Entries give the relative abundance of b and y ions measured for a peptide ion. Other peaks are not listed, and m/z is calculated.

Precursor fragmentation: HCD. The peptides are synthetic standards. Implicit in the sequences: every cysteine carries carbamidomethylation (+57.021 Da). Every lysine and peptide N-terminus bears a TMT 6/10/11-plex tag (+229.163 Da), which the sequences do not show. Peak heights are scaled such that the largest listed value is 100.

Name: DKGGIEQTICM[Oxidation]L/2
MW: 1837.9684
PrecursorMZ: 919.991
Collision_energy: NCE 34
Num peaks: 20
132.102 1 y(1)
279.137 17 y(2)
345.197 17 b(1)
439.168 28 y(3)
529.816 29 b(6)^2+
552.252 1 y(4)
593.845 68 b(7)^2+
644.369 100 b(8)^2+
700.911 40 b(9)^2+
702.455 5 b(2)
759.477 4 b(3)
780.926 30 b(10)^2+
816.498 7 b(4)
854.444 4 b(11)^2+
929.582 8 b(5)
1058.625 13 b(6)
1186.683 13 b(7)
1287.731 12 b(8)
1400.815 6 b(9)
1560.846 1 b(10)

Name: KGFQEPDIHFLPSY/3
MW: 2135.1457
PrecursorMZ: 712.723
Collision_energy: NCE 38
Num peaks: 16
182.081 2 y(1)
269.113 7 y(2)
366.166 14 y(3)
460.292 3 b(4)^2+
479.250 2 y(4)
524.813 13 b(5)^2+
573.340 1 b(6)^2+
587.428 2 b(1)
630.853 100 b(7)^2+
687.395 48 b(8)^2+
755.925 13 b(9)^2+
829.459 2 b(10)^2+
919.577 2 b(4)
1048.619 3 b(5)
1260.699 6 b(7)
1373.783 3 b(8)

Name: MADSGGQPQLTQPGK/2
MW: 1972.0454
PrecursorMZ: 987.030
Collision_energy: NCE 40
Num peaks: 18
361.211 30 b(1)
376.276 26 y(1)
432.248 15 b(2)
433.297 11 y(2)
530.350 100 y(3)
547.275 60 b(3)
634.307 13 b(4)
658.409 6 y(4)
691.328 15 b(5)
748.350 27 b(6)
759.456 8 y(5)
872.540 5 y(6)
876.408 55 b(7)
973.461 3 b(8)
1097.652 6 y(8)
1101.520 10 b(9)
1214.604 3 b(10)
1315.651 2 b(11)

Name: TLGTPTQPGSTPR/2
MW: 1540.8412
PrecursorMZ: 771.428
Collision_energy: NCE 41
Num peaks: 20
175.119 22 y(1)
272.172 47 y(2)
331.218 98 b(1)
373.219 7 y(3)
444.302 41 b(2)
460.251 5 y(4)
501.323 58 b(3)
517.273 5 y(5)
602.371 100 b(4)
614.326 56 y(6)
742.384 12 y(7)
800.472 29 b(6)
843.432 7 y(8)
928.530 45 b(7)
940.485 86 y(9)
1041.532 10 y(10)
1082.604 3 b(9)
1098.554 50 y(11)
1169.636 4 b(10)
1211.638 36 y(12)

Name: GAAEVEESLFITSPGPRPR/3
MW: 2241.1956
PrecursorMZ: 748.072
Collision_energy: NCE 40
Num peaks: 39
120.081 53 Imm-F
175.119 26 y(1)
263.166 4 y(4)^2+
272.172 19 y(2)
287.192 9 b(1)
340.204 22 y(6)^2+
358.229 10 b(2)
383.720 9 y(7)^2+
429.266 20 b(3)
434.243 9 y(8)^2+
490.785 7 y(9)^2+
525.326 3 y(4)
558.308 100 b(4)
564.320 10 y(10)^2+
582.347 5 y(5)
620.862 3 y(11)^2+
657.377 100 b(5)
664.378 13 y(12)^2+
679.400 38 y(6)
728.899 7 y(13)^2+
766.432 20 y(7)
786.419 73 b(6)
793.420 4 y(14)^2+
842.954 7 y(15)^2+
867.480 39 y(8)
907.476 4 y(16)^2+
915.462 46 b(7)
942.994 4 y(17)^2+
978.513 4 y(18)^2+
980.564 19 y(9)
986.023 3 b(17)^2+
1002.494 73 b(8)
1034.549 8 b(18)^2+
1115.578 28 b(9)
1127.632 17 y(10)
1240.716 4 y(11)
1262.647 12 b(10)
1327.748 5 y(12)
1585.833 2 y(14)

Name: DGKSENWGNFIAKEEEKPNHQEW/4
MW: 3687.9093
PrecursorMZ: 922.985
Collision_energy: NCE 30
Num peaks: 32
205.097 10 y(1)
345.197 45 b(1)
488.279 59 b(5)^2+
545.301 41 b(6)^2+
599.257 17 y(4)
638.340 38 b(7)^2+
648.830 7 y(8)^2+
666.851 24 b(8)^2+
712.400 21 b(13)^3+
723.872 34 b(9)^2+
755.414 24 b(14)^3+
797.407 34 b(10)^2+
798.428 45 b(15)^3+
810.353 48 y(6)
841.443 45 b(16)^3+
853.949 24 b(11)^2+
867.448 10 y(17)^3+
889.467 17 b(12)^2+
905.462 14 y(18)^3+
956.502 10 y(11)^2+
960.529 100 b(17)^3+
992.020 17 y(12)^2+
1030.894 31 b(19)^3+
1048.562 14 y(13)^2+
1076.580 24 b(20)^3+
1167.611 28 y(7)
1207.629 21 y(16)^2+
1261.660 10 b(16)^2+
1296.653 17 y(8)
1300.669 14 y(17)^2+
1357.690 10 y(18)^2+
1425.696 7 y(9)

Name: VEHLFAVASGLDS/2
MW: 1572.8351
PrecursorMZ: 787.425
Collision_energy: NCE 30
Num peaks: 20
221.077 6 y(2)
329.239 1 b(1)
334.161 2 y(3)
391.182 1 y(4)
458.281 4 b(2)
463.768 100 b(6)^2+
478.214 4 y(5)
513.303 37 b(7)^2+
548.821 24 b(8)^2+
549.251 2 y(6)
592.337 5 b(9)^2+
595.340 11 b(3)
620.848 7 b(10)^2+
677.390 1 b(11)^2+
708.424 10 b(4)
734.904 4 b(12)^2+
855.493 7 b(5)
926.530 10 b(6)
1025.598 9 b(7)
1096.635 4 b(8)